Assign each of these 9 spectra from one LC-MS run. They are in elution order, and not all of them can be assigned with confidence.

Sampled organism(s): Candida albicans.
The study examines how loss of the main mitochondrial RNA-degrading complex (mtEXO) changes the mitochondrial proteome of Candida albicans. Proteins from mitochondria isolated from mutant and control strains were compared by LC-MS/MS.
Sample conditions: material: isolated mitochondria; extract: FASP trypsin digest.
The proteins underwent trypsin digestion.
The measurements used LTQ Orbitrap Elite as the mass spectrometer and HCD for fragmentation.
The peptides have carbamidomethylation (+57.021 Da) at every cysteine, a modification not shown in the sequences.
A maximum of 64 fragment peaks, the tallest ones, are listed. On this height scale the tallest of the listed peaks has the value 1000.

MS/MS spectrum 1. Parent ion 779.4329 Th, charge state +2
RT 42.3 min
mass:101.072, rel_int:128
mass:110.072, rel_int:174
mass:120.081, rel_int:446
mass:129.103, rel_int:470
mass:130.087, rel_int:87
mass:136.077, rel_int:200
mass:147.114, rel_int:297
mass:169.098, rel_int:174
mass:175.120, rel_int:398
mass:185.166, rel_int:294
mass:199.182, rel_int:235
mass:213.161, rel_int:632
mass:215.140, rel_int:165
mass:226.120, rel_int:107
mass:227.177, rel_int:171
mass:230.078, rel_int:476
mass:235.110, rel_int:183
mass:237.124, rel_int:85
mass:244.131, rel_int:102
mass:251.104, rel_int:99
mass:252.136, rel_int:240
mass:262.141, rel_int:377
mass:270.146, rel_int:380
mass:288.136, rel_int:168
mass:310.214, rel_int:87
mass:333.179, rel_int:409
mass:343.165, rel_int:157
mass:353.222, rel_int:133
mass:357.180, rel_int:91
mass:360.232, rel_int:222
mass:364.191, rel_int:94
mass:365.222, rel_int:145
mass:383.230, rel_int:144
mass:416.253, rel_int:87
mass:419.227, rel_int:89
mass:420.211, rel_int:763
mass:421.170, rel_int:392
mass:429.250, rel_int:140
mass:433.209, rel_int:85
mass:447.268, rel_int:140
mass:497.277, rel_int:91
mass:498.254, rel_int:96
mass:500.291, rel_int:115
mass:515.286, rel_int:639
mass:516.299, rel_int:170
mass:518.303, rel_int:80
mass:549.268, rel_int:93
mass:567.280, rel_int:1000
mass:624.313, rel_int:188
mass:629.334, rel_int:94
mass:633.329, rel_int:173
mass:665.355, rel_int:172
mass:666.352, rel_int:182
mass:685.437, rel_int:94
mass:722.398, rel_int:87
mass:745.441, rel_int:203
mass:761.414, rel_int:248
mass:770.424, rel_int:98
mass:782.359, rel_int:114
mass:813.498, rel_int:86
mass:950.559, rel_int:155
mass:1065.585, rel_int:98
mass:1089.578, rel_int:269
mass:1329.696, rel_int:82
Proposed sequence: LLTYDHQLRPTAK picked at isotope +2, probability 0.90
Share of listed intensity explained: 19% | Backbone bonds with an ion: 7 of 12 | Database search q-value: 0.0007 | Protein: Casein kinase II subunit alpha (CKA2, Q59ZI9) | Location: 307-319
Identified fragments:
ion	m/z
y(1)	147.11
y(4)	416.25
y(6)	685.44
y(7)	813.50
y(8)	950.56
y(9)	1065.59
y(11)	1329.70
y(11)(2+)	665.36
b(2)	227.18
y(1)-18	129.10
y(1)-17	130.09
b(3)-18	310.21
a(2)	199.18
imm. Q	101.07
imm. H	110.07
imm. Y	136.08

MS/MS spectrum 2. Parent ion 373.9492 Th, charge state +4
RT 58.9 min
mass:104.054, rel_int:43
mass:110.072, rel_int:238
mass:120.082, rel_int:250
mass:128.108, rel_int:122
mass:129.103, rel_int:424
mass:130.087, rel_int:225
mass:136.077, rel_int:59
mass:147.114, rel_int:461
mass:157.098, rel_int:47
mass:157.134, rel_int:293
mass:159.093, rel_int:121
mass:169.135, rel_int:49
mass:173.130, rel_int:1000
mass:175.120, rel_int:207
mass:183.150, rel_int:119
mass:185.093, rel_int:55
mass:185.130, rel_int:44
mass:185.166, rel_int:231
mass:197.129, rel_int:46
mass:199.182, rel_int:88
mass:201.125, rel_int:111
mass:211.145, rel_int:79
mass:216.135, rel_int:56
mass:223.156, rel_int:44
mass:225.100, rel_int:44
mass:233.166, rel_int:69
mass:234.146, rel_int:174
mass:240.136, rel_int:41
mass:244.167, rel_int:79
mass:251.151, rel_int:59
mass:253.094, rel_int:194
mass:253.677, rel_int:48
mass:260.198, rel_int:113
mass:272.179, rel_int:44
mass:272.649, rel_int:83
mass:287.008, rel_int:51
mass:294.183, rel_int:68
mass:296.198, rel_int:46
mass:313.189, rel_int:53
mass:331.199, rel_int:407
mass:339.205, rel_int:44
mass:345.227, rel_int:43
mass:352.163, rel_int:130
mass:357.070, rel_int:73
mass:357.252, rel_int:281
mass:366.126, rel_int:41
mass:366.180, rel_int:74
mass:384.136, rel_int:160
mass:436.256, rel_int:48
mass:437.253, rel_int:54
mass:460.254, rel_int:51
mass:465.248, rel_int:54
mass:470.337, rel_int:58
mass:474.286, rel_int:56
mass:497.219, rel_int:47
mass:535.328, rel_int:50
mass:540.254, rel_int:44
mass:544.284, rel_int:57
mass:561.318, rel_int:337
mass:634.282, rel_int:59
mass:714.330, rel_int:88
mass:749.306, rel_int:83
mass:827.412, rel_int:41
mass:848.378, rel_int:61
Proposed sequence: SILVDHIHMDPSK picked at isotope +1, probability 0.99
Share of listed intensity explained: 49% | Backbone bonds with an ion: 7 of 12 | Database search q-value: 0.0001 | Protein: Mitochondrial thiamine pyrophosphate carrier 1 (CAALFM_C603390WA, A0A1D8PQ62) | Location: 196-208
Identified fragments:
ion	m/z
y(1)	147.11
y(2)	234.15
y(3)	331.20
y(6)	714.33
y(7)	827.41
y(9)(2+)	540.25
b(2)	201.13
y(1)-18	129.10
y(1)-17	130.09
y(2)-18	216.14
y(3)-18	313.19
y(3)-18(2+)	157.10
b(3)-18	296.20
a(2)	173.13
internal VDH	352.16
internal DHI	366.18
internal HMD	384.14
internal LVDH	465.25
internal IHMD	497.22
imm. M	104.05
imm. H	110.07

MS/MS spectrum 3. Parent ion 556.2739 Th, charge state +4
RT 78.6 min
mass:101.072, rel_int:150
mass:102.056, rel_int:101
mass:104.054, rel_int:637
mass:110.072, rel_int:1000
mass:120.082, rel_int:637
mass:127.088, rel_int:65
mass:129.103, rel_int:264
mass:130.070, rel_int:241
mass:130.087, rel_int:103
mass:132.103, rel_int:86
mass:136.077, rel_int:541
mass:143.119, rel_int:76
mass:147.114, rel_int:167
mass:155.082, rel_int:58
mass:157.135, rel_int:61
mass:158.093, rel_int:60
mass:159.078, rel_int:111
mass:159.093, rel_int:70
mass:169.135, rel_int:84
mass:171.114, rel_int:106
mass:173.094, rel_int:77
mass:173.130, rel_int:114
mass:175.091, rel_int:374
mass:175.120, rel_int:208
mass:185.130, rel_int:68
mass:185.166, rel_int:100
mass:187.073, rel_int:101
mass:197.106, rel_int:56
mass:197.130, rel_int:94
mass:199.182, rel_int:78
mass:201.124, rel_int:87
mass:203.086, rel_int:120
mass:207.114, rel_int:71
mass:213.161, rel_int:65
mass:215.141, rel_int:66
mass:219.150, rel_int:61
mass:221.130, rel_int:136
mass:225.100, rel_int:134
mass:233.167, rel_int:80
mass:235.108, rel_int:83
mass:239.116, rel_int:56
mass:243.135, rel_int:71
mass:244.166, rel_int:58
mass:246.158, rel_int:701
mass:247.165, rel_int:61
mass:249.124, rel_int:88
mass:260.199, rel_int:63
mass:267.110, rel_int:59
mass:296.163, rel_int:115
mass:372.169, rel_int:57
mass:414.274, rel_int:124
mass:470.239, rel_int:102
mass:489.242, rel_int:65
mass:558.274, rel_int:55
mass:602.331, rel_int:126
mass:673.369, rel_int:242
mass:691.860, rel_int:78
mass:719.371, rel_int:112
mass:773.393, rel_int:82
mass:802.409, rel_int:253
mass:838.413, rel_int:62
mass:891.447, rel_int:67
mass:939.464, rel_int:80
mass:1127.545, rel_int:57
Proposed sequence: MATFSHYALASTHEALQDAR picked at isotope +2, probability 0.99
Share of listed intensity explained: 71% | Backbone bonds with an ion: 11 of 19 | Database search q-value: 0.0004 | Protein: 3-oxoacyl-[acyl-carrier-protein] synthase (CEM1, Q5ANC6) | Location: 82-101
Identified fragments:
ion	m/z
y(1)	175.12
y(2)	246.16
y(4)	489.24
y(5)	602.33
y(6)	673.37
y(7)	802.41
y(8)	939.46
y(8)(2+)	470.24
y(10)	1127.55
y(13)(2+)	691.86
y(14)(2+)	773.39
b(2)	203.09
y(1)-17	158.09
a(2)	175.09
internal AT-18	155.08
internal AL-28	157.14
internal AS	159.08
internal AT	173.09
internal AL	185.13
internal DA	187.07
internal SH-28	197.11
internal FS-28	207.11
internal TF-28	221.13
internal SH	225.10
internal FS	235.11
internal TH	239.12
internal TF	249.12
internal HE	267.11
internal FSH	372.17
imm. Q	101.07
imm. E	102.06
imm. M	104.05
imm. H	110.07
imm. F	120.08
imm. Y	136.08

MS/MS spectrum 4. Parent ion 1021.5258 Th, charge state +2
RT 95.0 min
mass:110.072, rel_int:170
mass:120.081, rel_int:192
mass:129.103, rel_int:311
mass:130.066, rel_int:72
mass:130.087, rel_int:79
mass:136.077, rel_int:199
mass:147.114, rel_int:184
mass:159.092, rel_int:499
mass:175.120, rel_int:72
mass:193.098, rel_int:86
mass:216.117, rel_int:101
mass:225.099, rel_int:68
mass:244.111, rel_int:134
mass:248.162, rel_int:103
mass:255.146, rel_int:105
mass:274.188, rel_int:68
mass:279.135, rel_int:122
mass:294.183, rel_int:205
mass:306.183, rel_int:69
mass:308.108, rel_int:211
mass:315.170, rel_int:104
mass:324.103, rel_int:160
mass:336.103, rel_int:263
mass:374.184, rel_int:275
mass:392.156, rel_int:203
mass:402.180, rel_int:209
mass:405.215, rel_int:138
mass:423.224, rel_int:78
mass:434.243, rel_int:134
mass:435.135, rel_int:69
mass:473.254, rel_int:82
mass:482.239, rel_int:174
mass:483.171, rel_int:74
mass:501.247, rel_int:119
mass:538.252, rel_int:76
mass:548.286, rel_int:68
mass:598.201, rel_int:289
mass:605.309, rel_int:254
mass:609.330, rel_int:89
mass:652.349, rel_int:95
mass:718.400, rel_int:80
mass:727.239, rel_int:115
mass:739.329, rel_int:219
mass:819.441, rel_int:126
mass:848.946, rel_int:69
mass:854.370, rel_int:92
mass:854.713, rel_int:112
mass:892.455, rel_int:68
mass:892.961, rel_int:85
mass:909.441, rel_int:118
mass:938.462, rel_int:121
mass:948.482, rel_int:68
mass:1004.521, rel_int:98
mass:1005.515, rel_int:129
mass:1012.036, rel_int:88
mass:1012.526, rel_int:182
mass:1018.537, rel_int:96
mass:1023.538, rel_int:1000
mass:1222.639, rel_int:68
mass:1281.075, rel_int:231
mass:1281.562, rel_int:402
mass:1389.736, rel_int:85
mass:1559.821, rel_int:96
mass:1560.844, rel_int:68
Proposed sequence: KESHGLGNSIAQTIGNWTK picked at isotope +1, probability 0.90
Share of listed intensity explained: 48% | Backbone bonds with an ion: 12 of 18 | Protein: Protein FMP52, mitochondrial (FMP52, Q5AP65) | Location: 159-177
Identified fragments:
ion	m/z
y(1)	147.11
y(2)	248.16
y(3)	434.24
y(4)	548.29
y(5)	605.31
y(6)	718.40
y(7)	819.44
y(9)	1018.54
y(13)	1389.74
y(15)	1559.82
y(16)(2+)	848.95
y(17)(2+)	892.46
b(4)	482.24
b(6)	652.35
b(10)	1023.54
b(12)	1222.64
y(1)-18	129.10
y(1)-17	130.09
y(18)-17(2+)	948.48
b(10)-18	1005.52
precursor-18(2+)	1012.04
precursor-17(2+)	1012.53
internal SH	225.10
internal NSI	315.17
internal NWT	402.18
imm. H	110.07
imm. W	159.09
y(17)(2+) isotope	892.96

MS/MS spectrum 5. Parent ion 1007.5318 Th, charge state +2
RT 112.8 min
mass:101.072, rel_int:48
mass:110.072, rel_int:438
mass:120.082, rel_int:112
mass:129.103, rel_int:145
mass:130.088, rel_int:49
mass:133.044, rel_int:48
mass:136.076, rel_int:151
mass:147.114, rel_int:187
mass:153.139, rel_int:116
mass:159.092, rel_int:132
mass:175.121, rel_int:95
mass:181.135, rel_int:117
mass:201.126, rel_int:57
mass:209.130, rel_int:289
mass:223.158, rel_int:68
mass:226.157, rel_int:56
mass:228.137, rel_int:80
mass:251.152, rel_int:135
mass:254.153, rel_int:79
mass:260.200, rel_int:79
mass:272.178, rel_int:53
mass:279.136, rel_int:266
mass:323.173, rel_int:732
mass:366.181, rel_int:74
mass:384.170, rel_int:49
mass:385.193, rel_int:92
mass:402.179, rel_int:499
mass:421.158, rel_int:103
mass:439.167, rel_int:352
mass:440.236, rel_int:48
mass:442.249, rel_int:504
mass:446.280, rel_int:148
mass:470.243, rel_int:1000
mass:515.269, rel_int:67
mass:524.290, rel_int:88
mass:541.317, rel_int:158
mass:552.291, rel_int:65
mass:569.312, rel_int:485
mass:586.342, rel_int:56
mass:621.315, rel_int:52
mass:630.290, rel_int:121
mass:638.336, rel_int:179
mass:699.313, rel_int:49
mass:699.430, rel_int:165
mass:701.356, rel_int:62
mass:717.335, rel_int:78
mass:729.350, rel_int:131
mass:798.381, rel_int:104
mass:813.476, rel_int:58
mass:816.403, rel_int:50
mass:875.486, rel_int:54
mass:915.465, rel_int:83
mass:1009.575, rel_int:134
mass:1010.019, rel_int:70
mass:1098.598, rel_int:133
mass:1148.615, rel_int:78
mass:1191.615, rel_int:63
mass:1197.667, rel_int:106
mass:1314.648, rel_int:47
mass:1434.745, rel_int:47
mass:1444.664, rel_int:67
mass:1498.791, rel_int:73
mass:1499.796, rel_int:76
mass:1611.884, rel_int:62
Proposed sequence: TYHLDSVVGVENPGVWIK picked at isotope +1, probability 0.99
Share of listed intensity explained: 35% | Backbone bonds with an ion: 11 of 17 | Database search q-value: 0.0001 | Protein: Octanoyltransferase (CAALFM_C103180WA, Q5AI42) | Location: 174-191
Identified fragments:
ion	m/z
y(1)	147.11
y(2)	260.20
y(3)	446.28
y(6)	699.43
y(7)	813.48
y(10)	1098.60
y(11)	1197.67
y(14)	1498.79
y(15)	1611.88
b(3)	402.18
b(4)	515.27
b(5)	630.29
b(6)	717.34
b(7)	816.40
b(8)	915.47
b(12)	1314.65
y(1)-18	129.10
y(1)-17	130.09
b(3)-18	384.17
b(6)-18	699.31
b(7)-18	798.38
internal PGV	254.15
internal HLD	366.18
internal PGVW	440.24
imm. H	110.07
imm. Y	136.08
imm. W	159.09
y(14) isotope	1499.80

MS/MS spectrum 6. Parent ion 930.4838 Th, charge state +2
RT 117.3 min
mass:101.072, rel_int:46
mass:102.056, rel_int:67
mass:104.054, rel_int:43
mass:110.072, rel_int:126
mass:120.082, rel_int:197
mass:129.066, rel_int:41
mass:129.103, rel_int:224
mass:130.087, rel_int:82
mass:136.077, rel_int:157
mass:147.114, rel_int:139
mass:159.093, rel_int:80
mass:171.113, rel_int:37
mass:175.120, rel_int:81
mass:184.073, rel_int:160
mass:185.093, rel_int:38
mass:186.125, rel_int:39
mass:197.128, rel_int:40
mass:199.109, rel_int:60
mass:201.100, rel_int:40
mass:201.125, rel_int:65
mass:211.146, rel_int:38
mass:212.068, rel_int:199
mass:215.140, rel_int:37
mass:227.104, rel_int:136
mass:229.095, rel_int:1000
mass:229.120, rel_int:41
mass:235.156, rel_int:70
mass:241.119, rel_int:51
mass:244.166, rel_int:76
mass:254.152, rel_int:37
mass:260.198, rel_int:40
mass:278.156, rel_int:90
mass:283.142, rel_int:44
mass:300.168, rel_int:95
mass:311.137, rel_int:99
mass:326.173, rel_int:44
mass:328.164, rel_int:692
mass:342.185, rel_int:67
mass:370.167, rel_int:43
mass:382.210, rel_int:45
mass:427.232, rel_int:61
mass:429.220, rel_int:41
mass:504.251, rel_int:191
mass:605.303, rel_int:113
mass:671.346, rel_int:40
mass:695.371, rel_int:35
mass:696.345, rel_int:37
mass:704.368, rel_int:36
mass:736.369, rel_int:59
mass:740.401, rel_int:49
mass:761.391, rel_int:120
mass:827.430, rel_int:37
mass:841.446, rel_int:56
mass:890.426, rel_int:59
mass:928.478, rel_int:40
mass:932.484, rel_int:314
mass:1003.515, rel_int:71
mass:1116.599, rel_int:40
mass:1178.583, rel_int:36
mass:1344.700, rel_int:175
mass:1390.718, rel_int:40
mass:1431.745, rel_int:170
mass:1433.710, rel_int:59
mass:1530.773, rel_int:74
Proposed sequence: NNVVSPMILEGVTPEMK picked at isotope +2, probability 0.99
Share of listed intensity explained: 64% | Backbone bonds with an ion: 13 of 16 | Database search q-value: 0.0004 | Protein: Aldehyde dehydrogenase domain-containing protein (CAALFM_C103440CA, Q5AI07) | Location: 360-376
Identified fragments:
ion	m/z
y(1)	147.11
y(2)	278.16
y(4)	504.25
y(5)	605.30
y(6)	704.37
y(7)	761.39
y(8)	890.43
y(9)	1003.52
y(10)	1116.60
y(12)	1344.70
y(13)	1431.75
b(2)	229.10
b(3)	328.16
b(4)	427.23
y(1)-18	129.10
y(1)-17	130.09
b(2)-17	212.07
b(3)-17	311.14
a(2)	201.10
a(3)	300.17
internal TP-28	171.11
internal SP	185.09
internal TP	199.11
internal VT	201.13
internal PE	227.10
internal PMI	342.19
internal SPMI	429.22
imm. E	102.06
imm. M	104.05

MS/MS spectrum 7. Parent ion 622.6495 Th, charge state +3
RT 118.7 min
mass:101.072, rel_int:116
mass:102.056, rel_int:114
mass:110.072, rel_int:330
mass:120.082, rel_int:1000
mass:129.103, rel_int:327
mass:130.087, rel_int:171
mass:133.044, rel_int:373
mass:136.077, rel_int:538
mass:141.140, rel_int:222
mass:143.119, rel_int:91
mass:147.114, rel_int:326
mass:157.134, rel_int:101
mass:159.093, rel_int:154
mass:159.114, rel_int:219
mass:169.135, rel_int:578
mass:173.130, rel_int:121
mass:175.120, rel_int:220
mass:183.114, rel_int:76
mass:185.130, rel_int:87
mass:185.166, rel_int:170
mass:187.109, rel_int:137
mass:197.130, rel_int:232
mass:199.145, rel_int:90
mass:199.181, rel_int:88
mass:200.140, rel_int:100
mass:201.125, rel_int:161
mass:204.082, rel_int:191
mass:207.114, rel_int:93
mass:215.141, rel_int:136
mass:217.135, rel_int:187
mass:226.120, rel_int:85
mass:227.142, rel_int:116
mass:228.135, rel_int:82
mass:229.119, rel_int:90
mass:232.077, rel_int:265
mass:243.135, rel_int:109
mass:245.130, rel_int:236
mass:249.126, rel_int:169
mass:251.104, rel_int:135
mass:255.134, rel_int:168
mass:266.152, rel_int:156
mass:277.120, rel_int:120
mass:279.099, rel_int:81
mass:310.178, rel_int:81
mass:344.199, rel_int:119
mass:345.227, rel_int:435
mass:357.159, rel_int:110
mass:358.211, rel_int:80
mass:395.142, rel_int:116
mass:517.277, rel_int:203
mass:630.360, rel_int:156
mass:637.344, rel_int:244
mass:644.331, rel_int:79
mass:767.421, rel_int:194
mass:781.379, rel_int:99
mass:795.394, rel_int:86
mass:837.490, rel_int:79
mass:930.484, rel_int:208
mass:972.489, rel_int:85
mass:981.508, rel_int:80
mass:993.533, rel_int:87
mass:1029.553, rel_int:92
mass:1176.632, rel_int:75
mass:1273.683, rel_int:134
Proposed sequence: TPQNRPMGVSREEYAK picked at isotope +3, probability 0.60
Identified fragments:
ion	m/z
y(1)	147.11
y(6)	795.39
b(9)	981.51
y(1)-18	129.10
y(1)-17	130.09
y(2)-18	200.14
y(2)-17	201.13
imm. Q	101.07
imm. E	102.06
imm. Y	136.08

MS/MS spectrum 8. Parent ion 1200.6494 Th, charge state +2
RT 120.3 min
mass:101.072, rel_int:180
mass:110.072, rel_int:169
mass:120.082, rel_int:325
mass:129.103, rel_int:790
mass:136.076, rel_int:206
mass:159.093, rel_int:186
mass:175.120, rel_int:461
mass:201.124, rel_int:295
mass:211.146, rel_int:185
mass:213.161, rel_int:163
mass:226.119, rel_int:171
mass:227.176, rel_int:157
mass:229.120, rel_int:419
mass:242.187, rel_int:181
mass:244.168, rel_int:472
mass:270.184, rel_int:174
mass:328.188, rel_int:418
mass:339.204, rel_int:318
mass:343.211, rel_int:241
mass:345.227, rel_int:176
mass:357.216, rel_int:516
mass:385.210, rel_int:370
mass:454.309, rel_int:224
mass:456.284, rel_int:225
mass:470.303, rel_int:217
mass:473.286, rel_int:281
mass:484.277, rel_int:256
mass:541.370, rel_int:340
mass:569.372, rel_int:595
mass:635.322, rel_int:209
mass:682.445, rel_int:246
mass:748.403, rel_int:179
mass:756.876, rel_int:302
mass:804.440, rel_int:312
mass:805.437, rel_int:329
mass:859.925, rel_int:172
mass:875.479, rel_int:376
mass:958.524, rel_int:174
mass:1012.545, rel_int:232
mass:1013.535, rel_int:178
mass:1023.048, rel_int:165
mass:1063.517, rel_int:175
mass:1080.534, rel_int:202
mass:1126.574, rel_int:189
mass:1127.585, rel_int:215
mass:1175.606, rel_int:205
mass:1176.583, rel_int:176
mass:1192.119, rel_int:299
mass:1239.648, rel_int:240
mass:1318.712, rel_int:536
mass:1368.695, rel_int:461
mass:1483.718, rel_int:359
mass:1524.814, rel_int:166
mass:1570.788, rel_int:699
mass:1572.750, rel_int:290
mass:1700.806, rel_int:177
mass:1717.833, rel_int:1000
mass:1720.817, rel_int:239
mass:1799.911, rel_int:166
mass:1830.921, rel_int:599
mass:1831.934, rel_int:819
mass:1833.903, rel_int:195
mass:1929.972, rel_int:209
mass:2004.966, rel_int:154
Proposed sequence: IKDLVIFSDELNHASMIQGIR picked at isotope +1, probability 0.98
Share of listed intensity explained: 62% | Backbone bonds with an ion: 16 of 20 | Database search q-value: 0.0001 | Protein: 5-aminolevulinate synthase, mitochondrial (HEM1, O94069) | Location: 219-239
Identified fragments:
ion	m/z
y(1)	175.12
y(3)	345.23
y(4)	473.29
y(7)	804.44
y(8)	875.48
y(9)	1012.55
y(10)	1126.57
y(11)	1239.65
y(12)	1368.70
y(13)	1483.72
y(14)	1570.79
y(15)	1717.83
y(16)	1830.92
y(17)	1929.97
b(2)	242.19
b(3)	357.22
b(4)	470.30
b(5)	569.37
b(6)	682.45
b(13)	1524.81
y(15)-17	1700.81
y(18)-17(2+)	1013.54
b(3)-18	339.20
a(5)	541.37
internal DL-28	201.12
internal LV	213.16
internal DL	229.12
internal DLV	328.19
internal KDLV	456.28
imm. Q	101.07
imm. H	110.07
imm. F	120.08
y(7) isotope	805.44
y(10) isotope	1127.59
y(16) isotope	1831.93

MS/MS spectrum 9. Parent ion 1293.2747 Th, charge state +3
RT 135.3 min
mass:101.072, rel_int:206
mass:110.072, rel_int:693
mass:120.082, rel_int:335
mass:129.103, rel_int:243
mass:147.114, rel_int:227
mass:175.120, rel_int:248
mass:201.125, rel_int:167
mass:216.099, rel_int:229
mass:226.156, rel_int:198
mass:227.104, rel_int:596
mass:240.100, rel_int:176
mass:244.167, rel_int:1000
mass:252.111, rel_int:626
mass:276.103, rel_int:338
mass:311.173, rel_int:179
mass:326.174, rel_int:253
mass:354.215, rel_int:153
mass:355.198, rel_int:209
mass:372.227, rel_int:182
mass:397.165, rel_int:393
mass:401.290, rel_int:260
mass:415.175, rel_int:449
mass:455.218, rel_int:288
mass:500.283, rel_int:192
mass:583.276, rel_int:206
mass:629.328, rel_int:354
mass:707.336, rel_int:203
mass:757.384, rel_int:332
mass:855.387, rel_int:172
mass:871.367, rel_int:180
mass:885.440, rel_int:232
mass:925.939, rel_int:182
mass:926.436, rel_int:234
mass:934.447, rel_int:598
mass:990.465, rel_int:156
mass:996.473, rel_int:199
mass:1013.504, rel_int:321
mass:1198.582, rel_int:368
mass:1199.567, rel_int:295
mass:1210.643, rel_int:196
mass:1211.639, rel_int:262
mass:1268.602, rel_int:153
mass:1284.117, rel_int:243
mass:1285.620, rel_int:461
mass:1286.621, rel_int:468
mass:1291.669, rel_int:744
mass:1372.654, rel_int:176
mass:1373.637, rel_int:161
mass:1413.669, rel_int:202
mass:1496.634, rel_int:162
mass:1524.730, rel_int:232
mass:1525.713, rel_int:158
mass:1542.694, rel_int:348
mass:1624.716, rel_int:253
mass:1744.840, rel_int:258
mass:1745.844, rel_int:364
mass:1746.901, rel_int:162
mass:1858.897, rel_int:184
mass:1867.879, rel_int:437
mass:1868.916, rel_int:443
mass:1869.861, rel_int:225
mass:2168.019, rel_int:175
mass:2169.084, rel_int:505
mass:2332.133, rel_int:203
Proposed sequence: SQSSLFEDLLSNDNLQSEPEVEQSGQQQQQEQPK picked at isotope +3, probability 0.65 / SQSSLFEDLLSNDN[+0.9840]LQSEPEVEQSGQQQQQEQPK picked at isotope +2, probability 0.10 / SQSSLFEDLLSN[+0.9840]DNLQSEPEVEQSGQQQQQEQPK picked at isotope +2, probability 0.10
Either deamidation, or the instrument picked a heavier isotope.
Protein: Small ribosomal subunit protein mS23 (RSM25, Q5AQ57) | Location: 258-291
Identified fragments, assuming the first:
ion	m/z
y(1)	147.11
y(2)	244.17
y(3)	372.23
y(5)	629.33
y(6)	757.38
y(7)	885.44
y(8)	1013.50
y(10)	1198.58
y(11)	1285.62
y(12)	1413.67
y(12)(2+)	707.34
y(13)	1542.69
y(16)	1867.88
y(16)(2+)	934.45
b(2)	216.10
y(1)-18	129.10
y(2)-18	226.16
y(3)-18	354.22
y(3)-17	355.20
y(8)-17	996.47
y(11)-17	1268.60
y(13)-18	1524.73
y(13)-17	1525.71
y(16)-17(2+)	925.94
y(17)-17(2+)	990.47
internal PEV	326.17
internal EPEV	455.22
internal PEVEQ	583.28
imm. Q	101.07
imm. F	120.08
y(16)-17(2+) isotope	926.44
y(11) isotope	1286.62